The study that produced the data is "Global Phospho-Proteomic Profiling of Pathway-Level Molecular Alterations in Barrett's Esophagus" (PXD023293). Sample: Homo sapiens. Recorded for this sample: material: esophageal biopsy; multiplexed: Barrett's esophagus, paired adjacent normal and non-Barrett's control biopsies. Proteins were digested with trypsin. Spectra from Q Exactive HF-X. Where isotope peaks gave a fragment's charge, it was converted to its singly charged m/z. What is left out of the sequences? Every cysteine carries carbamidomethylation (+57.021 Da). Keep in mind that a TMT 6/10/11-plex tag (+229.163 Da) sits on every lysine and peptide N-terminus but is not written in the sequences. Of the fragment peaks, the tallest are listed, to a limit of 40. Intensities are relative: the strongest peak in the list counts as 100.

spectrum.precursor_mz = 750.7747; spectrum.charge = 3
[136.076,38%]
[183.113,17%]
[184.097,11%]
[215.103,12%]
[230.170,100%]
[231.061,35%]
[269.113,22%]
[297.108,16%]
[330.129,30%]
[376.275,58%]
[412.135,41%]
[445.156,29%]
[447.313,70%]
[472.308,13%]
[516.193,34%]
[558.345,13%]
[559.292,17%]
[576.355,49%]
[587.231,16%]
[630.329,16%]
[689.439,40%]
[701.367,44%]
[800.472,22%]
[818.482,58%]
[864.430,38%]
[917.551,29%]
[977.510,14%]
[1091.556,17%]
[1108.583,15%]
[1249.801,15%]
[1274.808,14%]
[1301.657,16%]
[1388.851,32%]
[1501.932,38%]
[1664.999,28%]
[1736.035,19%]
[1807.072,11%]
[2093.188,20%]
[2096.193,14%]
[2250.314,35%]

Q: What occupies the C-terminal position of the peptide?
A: Lysine [K].

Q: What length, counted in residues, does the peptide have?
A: Number of residues: 14.

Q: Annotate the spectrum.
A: tag ion (230.17); y2+ (447.31); y5+ (818.48); y1+ (376.28); y3+ (576.36); y4+ (689.44); immonium Y (136.08); y9+ (1501.93); y8+ (1388.85); y6+ (917.55); y10+ (1665.00); y5-H2O+ (800.47); y11+ (1736.04); y7+ (1274.81); int(NK) (472.31); y3-H2O+ (558.35); y12+ (1807.07)

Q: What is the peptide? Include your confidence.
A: VDAAYLNKVELEAK
ID confidence: 90%

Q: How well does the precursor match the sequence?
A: That is an error of -9.6 ppm, since the calculated m/z is 750.7819.

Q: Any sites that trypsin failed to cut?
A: The enzyme failed to cut after K8, giving a count of 1.